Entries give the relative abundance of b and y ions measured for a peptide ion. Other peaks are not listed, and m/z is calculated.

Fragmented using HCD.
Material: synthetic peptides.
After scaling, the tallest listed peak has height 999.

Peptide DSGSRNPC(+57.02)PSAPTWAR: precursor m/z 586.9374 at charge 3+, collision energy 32
175.1190 / 90 <y1>
203.0663 / 150 <b2>
309.1355 / 30 <b6^2>
315.6715 / 110 <y5^2>
357.6619 / 90 <b7^2>
432.2354 / 30 <y3>
437.6772 / 60 <b8^2>
443.2325 / 100 <y8^2>
533.2831 / 60 <y4>
617.2638 / 330 <b6>
630.3358 / 619 <y5>
701.3729 / 150 <y6>
750.3622 / 40 <y13^2>
778.8730 / 260 <y14^2>
788.4050 / 180 <y7>
874.3472 / 200 <b8>
885.4577 / 999 <y8>
1129.4691 / 40 <b11>

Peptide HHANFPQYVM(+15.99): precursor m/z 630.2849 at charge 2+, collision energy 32
166.0532 / 999 <y1>
265.1216 / 460 <y2>
275.1251 / 290 <b2>
304.1404 / 40 <b5^2>
346.1622 / 60 <b3>
352.6668 / 110 <b6^2>
416.6961 / 320 <b7^2>
428.1850 / 110 <y3>
460.2051 / 110 <b4>
498.2278 / 140 <b8^2>
607.2736 / 739 <b5>
653.2963 / 120 <y5>
704.3263 / 60 <b6>
832.3849 / 609 <b7>
995.4482 / 270 <b8>

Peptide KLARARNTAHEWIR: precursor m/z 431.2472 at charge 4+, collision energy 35
175.1190 / 629 <y1>
237.6448 / 20 <y3^2>
288.2030 / 420 <y2>
328.2017 / 20 <b9^3>
348.7350 / 20 <b6^2>
370.6956 / 210 <y5^2>
373.8880 / 130 <b10^3>
405.7565 / 30 <b7^2>
416.9022 / 100 <b11^3>
456.2803 / 170 <b8^2>
474.2823 / 999 <y3>
478.9286 / 20 <b12^3>
491.7989 / 549 <b9^2>
494.2675 / 140 <y12^3>
531.9622 / 500 <y13^3>
560.3283 / 529 <b10^2>
603.3250 / 749 <y4>
624.8496 / 130 <b11^2>
627.3286 / 20 <y10^2>
740.3839 / 80 <y5>
811.4210 / 10 <y6>
982.5905 / 10 <b9>

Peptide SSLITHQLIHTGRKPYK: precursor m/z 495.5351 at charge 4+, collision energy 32
147.1128 / 312 <y1>
175.0713 / 531 <b2>
288.1554 / 62 <b3>
310.1761 / 62 <y2>
407.2289 / 187 <y3>
425.2507 / 125 <y7^2>
493.2844 / 656 <y12^3>
493.7802 / 281 <y8^2>
526.9670 / 999 <y13^3>
550.3222 / 125 <y9^2>
557.3214 / 31 <b15^3>
564.6616 / 905 <y14^3>
565.8195 / 62 <b10^2>
602.3563 / 999 <y15^3>
606.8642 / 281 <y10^2>
631.3670 / 437 <y16^3>
644.8541 / 31 <b12^2>
670.8935 / 500 <y11^2>
739.4230 / 500 <y12^2>
748.4464 / 125 <y6>
789.9468 / 937 <y13^2>
846.4888 / 156 <y14^2>
849.4941 / 187 <y7>
986.5530 / 187 <y8>
1099.6371 / 62 <y9>
1212.7212 / 62 <y10>

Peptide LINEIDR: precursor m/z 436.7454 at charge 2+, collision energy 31
175.1190 / 200 <y1>
227.1754 / 70 <b2>
290.1459 / 30 <y2>
403.2299 / 110 <y3>
532.2725 / 110 <y4>
646.3155 / 999 <y5>
759.3995 / 170 <y6>

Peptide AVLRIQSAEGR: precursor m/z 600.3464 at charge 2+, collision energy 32
171.1128 / 180 <b2>
175.1190 / 220 <y1>
232.1404 / 999 <y2>
284.1969 / 40 <b3>
361.1830 / 40 <y3>
384.7400 / 20 <b7^2>
432.2201 / 50 <y4>
440.2980 / 120 <b4>
458.7516 / 40 <y8^2>
515.2936 / 40 <y9^2>
519.2521 / 160 <y5>
553.3820 / 40 <b5>
647.3107 / 240 <y6>
681.4406 / 130 <b6>
760.3948 / 340 <y7>
768.4727 / 50 <b7>
839.5098 / 120 <b8>
968.5524 / 679 <b9>
1025.5739 / 130 <b10>

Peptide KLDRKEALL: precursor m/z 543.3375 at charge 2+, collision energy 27
132.1019 / 40 <y1>
242.1863 / 20 <b2>
245.1860 / 80 <y2>
357.2133 / 50 <b3>
385.7296 / 30 <b6^2>
421.2481 / 100 <b7^2>
477.7902 / 999 <b8^2>
479.2900 / 60 <y8^2>
513.3143 / 20 <b4>
641.4093 / 30 <b5>
729.4617 / 60 <y6>
770.4519 / 70 <b6>
841.4890 / 90 <b7>
844.4887 / 90 <y7>
954.5731 / 40 <b8>
957.5728 / 120 <y8>

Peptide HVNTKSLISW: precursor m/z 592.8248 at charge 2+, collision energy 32
205.0972 / 509 <y1>
237.1346 / 659 <b2>
290.6637 / 20 <b5^2>
292.1292 / 999 <y2>
334.1797 / 70 <b6^2>
351.1775 / 90 <b3>
390.7218 / 240 <b7^2>
405.2133 / 30 <y3>
447.2638 / 120 <b8^2>
452.2252 / 120 <b4>
490.7798 / 100 <b9^2>
518.2973 / 10 <y4>
580.3202 / 150 <b5>
667.3522 / 80 <b6>
733.4243 / 30 <y6>
780.4363 / 170 <b7>
834.4720 / 20 <y7>
893.5203 / 200 <b8>
948.5149 / 120 <y8>
980.5524 / 40 <b9>
1047.5834 / 50 <y9>

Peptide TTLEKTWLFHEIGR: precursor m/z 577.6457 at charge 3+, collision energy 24
203.1026 / 300 <b2>
306.1666 / 300 <y5^2>
345.2245 / 100 <y3>
379.7008 / 150 <y6^2>
445.2293 / 50 <b4>
474.2671 / 250 <y4>
529.2825 / 100 <y8^2>
579.8063 / 250 <y9^2>
611.3260 / 350 <y5>
629.3350 / 150 <b10^2>
643.8538 / 400 <y10^2>
693.8563 / 150 <b11^2>
708.3751 / 599 <y11^2>
758.3944 / 200 <y6>
764.9172 / 999 <y12^2>
815.4410 / 100 <y13^2>
860.4512 / 50 <b7>
973.5353 / 100 <b8>
1120.6038 / 100 <b9>

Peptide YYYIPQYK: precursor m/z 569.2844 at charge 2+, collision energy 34
147.1128 / 20 <y1>
310.1761 / 220 <y2>
327.1339 / 280 <b2>
438.2347 / 40 <y3>
490.1973 / 40 <b3>
535.2875 / 999 <y4>
648.3715 / 100 <y5>
811.4349 / 130 <y6>
974.4982 / 40 <y7>

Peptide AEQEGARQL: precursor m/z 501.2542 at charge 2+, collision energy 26
132.1019 / 50 <y1>
201.0870 / 589 <b2>
260.1605 / 40 <y2>
329.1456 / 320 <b3>
401.2143 / 450 <y7^2>
416.2616 / 190 <y3>
435.7068 / 90 <b8^2>
458.1881 / 130 <b4>
465.7356 / 50 <y8^2>
487.2987 / 130 <y4>
515.2096 / 20 <b5>
544.3202 / 999 <y5>
586.2467 / 30 <b6>
673.3628 / 979 <y6>
742.3478 / 120 <b7>
801.4213 / 889 <y7>
870.4064 / 60 <b8>